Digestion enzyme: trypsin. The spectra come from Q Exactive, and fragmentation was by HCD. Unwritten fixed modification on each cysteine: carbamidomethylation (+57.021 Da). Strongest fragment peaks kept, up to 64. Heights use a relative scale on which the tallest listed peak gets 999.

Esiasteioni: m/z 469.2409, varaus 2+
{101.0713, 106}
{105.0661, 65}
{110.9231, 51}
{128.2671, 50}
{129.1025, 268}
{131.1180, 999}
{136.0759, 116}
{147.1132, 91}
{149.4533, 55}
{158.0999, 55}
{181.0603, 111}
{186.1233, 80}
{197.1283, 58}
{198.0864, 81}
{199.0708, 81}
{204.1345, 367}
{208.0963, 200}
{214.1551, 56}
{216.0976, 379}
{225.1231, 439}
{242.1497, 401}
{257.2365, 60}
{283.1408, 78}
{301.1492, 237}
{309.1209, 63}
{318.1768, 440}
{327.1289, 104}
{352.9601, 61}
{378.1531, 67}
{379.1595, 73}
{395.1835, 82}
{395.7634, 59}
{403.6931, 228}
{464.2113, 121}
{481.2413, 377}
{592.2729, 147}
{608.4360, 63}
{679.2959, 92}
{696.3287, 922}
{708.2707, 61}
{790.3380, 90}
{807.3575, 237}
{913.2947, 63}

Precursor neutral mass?
Taking the proton mass 1.00728 off the m/z and then multiplying by 2 gives 936.467 Da.

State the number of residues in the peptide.
Residues: 8.

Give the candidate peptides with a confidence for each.
LQSQYNGK - 98%

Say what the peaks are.
y6 696.3287
y3 318.1768
b2-NH3 225.1231
b2 242.1497
int(QS) 216.0976
y4 481.2413
y2 204.1345
y1-H2O 129.1025
y3-NH3 301.1492
y7-NH3 807.3575
y7-H2O++ 403.6931
y5-NH3 592.2729
y4-NH3 464.2113
imm. Y 136.0759
imm. Q 101.0713
y1 147.1132
int(QS-H2O) 198.0864
y2-H2O 186.1233
int(SQY) 379.1595
a2 214.1551

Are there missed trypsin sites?
Zero missed sites.

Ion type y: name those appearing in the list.
y1, y2, y3, y4 and y6.

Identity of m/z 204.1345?
m/z 204.1345 is y2: the last 2 residues (GK), charge 1+.